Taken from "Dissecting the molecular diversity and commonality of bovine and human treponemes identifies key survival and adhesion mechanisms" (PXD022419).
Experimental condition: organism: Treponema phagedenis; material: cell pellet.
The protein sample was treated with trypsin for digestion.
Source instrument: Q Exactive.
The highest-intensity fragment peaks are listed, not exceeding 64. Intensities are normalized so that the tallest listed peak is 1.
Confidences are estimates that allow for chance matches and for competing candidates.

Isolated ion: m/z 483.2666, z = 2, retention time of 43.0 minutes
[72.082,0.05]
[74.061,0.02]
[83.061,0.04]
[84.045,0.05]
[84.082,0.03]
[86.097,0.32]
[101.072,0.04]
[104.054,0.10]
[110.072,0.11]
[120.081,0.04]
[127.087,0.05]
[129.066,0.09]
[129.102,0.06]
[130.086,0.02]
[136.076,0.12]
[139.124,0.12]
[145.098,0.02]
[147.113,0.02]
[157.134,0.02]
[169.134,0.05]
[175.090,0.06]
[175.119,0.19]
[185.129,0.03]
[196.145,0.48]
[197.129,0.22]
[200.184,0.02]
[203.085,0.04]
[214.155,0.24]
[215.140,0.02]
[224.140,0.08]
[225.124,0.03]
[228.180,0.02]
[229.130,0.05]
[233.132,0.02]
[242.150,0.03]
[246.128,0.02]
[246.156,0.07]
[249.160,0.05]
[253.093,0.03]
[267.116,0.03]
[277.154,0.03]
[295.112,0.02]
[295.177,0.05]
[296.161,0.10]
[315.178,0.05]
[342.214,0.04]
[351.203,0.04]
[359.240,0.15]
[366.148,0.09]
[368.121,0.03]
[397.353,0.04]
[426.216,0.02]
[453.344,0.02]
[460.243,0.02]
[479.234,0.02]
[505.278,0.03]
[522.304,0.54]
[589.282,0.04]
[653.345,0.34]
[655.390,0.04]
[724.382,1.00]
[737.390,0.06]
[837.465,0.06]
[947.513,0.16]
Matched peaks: 175.119 = y1 +R | 246.156 = y2 +A | 359.240 = y3 +L | 522.304 = y4 +Y | 653.345 = y5 +M | 724.382 = y6 +A | 837.465 = y7 +I | 242.150 = b2 +QI | 229.130 = y2-17 | 342.214 = y3-17 | 505.278 = y4-17 | 224.140 = b2-18 | 225.124 = b2-17 | 295.177 = b3-18 | 296.161 = b3-17 | 426.216 = b4-18 | 589.282 = b5-18 | 101.072 = a1 | 214.155 = a2 | 157.134 = internal IA-28 | 175.090 = internal AM-28 | 185.129 = internal IA | 203.085 = internal AM | 249.160 = internal YL-28 | 267.116 = internal MY-28 | 277.154 = internal YL | 295.112 = internal MY | 366.148 = internal AMY | 479.234 = internal IAMY | 84.045 = Q-17 immonium | 86.097 = L/I immonium | 104.054 = M immonium | 136.076 = Y immonium
Suggested sequence: QIAMYLAR, 99%
Modified residues: none
Chemical formula: C43H72N12O11S
Monoisotopic mass: 964.5164 Da
Mass error: +2.3 ppm
Intensity explained: 67%
Backbone bonds with an ion: 7 of 7
Source protein: Chromosomal replication initiator protein DnaA (dnaA, A0A0B7GSL8)